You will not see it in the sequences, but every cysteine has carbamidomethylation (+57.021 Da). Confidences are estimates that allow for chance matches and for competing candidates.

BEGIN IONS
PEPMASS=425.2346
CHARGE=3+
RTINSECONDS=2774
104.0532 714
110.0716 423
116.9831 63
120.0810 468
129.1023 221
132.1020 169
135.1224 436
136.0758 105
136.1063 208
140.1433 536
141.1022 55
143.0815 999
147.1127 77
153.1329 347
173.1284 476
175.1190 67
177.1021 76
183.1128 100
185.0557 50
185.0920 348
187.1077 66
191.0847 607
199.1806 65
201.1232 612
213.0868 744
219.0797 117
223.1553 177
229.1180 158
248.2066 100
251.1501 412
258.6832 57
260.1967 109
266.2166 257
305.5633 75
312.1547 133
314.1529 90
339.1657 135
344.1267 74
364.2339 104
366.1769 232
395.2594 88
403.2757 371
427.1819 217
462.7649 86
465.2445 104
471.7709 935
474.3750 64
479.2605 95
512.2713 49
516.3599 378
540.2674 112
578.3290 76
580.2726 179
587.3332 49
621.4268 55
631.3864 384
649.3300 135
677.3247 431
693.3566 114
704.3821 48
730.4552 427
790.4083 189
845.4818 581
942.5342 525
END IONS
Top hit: ISMPDVDLHIK[+6.0201], 0.50; else ISMPDVDLHLK[+6.0201], 0.50
The I/L forms fit the peaks equally well.
Observed mass: 1272.682 Da
Peak assignments (first sequence): immonium M (104.0532) | immonium H (110.0716) | y1-H2O (135.1224) | y1-NH3 (136.1063) | y1 (153.1329) | a2 (173.1284) | b2-H2O (183.1128) | int(PD-CO) (185.0920) | int(SM-CO) (191.0847) | b2 (201.1232) | int(PD) (213.0868) | int(SM) (219.0797) | int(LH-CO) (223.1553) | int(DL) (229.1180) | y2-H2O (248.2066) | int(LH) (251.1501) | y4^2 (258.6832) | y2 (266.2166) | int(PDV) (312.1547) | b3-H2O (314.1529) | int(MPD) (344.1267) | int(LHI) (364.2339) | int(DLH) (366.1769) | y3 (403.2757) | int(PDVD) (427.1819) | y8-H2O^2 (462.7649) | int(VDLH) (465.2445) | y8^2 (471.7709) | int(DLHI) (479.2605) | y4 (516.3599) | int(PDVDL) (540.2674) | y5 (631.3864) | int(PDVDLH) (677.3247) | y6 (730.4552) | y7 (845.4818) | y8 (942.5342)

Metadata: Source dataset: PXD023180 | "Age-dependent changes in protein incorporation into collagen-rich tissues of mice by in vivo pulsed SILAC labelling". This sample is of Mus musculus origin. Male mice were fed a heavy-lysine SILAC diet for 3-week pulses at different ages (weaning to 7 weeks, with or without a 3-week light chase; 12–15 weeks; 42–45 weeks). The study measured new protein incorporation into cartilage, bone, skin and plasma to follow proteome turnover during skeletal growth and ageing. Conditions of this sample: treatment: pulsed SILAC heavy lysine diet. Enzyme used for proteolysis: trypsin. The spectra were recorded with HCD fragmentation.